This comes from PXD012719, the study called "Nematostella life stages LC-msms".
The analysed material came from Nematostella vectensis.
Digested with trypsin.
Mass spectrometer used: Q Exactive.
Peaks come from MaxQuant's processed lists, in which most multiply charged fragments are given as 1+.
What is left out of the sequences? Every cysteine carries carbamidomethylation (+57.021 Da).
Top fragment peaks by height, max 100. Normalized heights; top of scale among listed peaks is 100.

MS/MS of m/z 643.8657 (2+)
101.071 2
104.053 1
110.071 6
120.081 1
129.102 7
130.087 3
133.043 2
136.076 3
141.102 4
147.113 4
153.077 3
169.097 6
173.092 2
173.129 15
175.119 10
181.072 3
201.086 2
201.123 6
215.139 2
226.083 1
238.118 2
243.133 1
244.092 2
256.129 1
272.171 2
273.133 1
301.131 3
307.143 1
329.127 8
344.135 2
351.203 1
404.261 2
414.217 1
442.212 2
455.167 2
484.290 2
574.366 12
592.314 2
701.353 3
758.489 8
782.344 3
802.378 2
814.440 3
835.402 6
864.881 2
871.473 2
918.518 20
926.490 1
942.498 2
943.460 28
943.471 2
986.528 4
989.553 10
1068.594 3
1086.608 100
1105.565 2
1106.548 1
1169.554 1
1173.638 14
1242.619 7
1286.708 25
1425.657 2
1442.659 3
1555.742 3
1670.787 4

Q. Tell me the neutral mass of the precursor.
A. 1285.717 Da, from (m/z − 1.00728) × 2.

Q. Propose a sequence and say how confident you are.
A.
1. LSPACLAGITKR, 0.99

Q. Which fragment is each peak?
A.
- 1086.608: y10
- 918.518: y8
- 173.129: a2
- 1173.638: y11
- 574.366: y5
- 989.553: y9
- 175.119: y1
- 758.489: y7
- 329.127: int(PAC)
- 169.097: int(PA)
- 201.123: b2
- 141.102: int(PA-CO)
- 1068.594: y10-H2O
- 442.212: int(PACL)
- 404.261: y3
- 133.043: immonium C(cam)
- 215.139: int(IT)
- 238.118: int(SPA-H2O)
- 351.203: b4-H2O
- 256.129: int(SPA)

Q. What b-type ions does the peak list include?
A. b2.

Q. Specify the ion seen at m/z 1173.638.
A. For m/z 1173.638, the assignment is y11: the last 11 residues (SPACLAGITKR), charge 1+.

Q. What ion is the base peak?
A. Assignment for m/z 1086.608: y10, i.e. the last 10 residues (PACLAGITKR), charge 1+.

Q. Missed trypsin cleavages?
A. The missed-cleavage count is 1, with no cut after K11.